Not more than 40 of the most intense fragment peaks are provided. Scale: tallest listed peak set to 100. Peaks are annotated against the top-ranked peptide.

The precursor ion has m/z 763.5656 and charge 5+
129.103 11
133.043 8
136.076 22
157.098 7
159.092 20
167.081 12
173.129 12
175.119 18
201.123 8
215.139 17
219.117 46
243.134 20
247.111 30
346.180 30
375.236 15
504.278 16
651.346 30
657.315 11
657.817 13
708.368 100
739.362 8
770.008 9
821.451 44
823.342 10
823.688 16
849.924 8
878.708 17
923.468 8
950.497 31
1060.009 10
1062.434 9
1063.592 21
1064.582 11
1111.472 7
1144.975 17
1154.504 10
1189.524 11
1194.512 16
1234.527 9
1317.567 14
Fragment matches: 175.12 -> y1, 375.24 -> y3, 504.28 -> y4, 651.35 -> y5, 708.37 -> y6, 821.45 -> y7, 950.50 -> y8, 247.11 -> b2, 346.18 -> b3, 1154.50 -> b19(2+), 770.01 -> b19(3+), 1234.53 -> b20(2+), 1317.57 -> b22-18(2+), 219.12 -> a2, 173.13 -> TV-28 internal, 201.12 -> TV internal, 215.14 -> LE-28 internal, 243.13 -> LE internal, 133.04 -> imm. C(cam), 159.09 -> imm. W
Peptide: M[Oxidation]VVWDEDGFQ[Deamidated]GRRHEFTAEC[Carbamidomethyl]PSVLELGFETVR (low) / M[Oxidation]VVWDEDGFQGRRHEFTAEC[Carbamidomethyl]PSVLELGFETVR via the M+1 peak (very low)

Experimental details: This one is from Homo sapiens. The sample: material: lens fiber cells; extract: urea-soluble fraction; lens region: inner nucleus. Digestion was done with trypsin. These are HCD spectra acquired on Q Exactive.